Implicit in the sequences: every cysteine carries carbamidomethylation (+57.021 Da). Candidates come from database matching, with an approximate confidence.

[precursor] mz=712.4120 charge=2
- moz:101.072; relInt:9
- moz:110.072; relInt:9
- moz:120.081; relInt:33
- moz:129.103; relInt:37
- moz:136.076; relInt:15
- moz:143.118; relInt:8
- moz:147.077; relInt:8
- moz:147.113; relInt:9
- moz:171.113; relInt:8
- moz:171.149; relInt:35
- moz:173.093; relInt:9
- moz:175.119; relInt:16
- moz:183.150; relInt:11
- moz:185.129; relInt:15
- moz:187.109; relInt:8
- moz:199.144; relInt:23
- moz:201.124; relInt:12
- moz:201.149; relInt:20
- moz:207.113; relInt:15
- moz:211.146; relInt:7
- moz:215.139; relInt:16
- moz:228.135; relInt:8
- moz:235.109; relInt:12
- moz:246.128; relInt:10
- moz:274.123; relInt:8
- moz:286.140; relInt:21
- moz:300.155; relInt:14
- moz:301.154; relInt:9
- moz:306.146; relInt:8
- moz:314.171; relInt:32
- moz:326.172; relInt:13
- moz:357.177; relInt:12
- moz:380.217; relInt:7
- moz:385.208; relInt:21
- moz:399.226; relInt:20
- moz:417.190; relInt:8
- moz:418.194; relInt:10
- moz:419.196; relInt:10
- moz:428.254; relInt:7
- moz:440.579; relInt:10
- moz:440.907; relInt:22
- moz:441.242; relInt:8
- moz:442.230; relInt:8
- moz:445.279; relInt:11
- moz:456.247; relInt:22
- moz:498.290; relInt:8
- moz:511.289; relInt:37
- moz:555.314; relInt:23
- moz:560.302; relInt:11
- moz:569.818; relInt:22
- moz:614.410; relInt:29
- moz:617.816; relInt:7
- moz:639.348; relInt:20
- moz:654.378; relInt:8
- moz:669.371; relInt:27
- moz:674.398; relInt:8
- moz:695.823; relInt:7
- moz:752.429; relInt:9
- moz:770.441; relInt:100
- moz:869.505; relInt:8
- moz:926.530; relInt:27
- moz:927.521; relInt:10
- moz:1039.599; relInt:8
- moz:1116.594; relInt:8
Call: VVDALGVPIDGKGAL
Chance of being right: 0.99
Modifications: none
Chemical formula: C64H110N16O20
Explained intensity: 46%
Bonds covered: 8 of 14
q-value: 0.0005
Species: Marchantia polymorpha
Order not fixed by the main ion series: P8-I9, G11-L15
Peak identities: 445.279 y5; 560.302 y6; 770.441 y8; 869.505 y9; 926.530 y10; 1039.599 y11; 199.144 b2; 314.171 b3; 385.208 b4; 498.290 b5; 555.314 b6; 654.378 b7; 185.129 y2-H2O; 428.254 y5-NH3; 752.429 y8-H2O; 171.149 a2; 286.140 int VDA; 300.155 int DAL; 326.172 int PID; 357.177 int DALG; 399.226 int VDAL; 511.289 int PIDGK

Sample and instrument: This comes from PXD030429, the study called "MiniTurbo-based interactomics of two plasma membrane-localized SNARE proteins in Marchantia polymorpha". Sample from Marchantia polymorpha. Protease for the digest: trypsin. MS2 spectra: HCD, acquired on Q Exactive.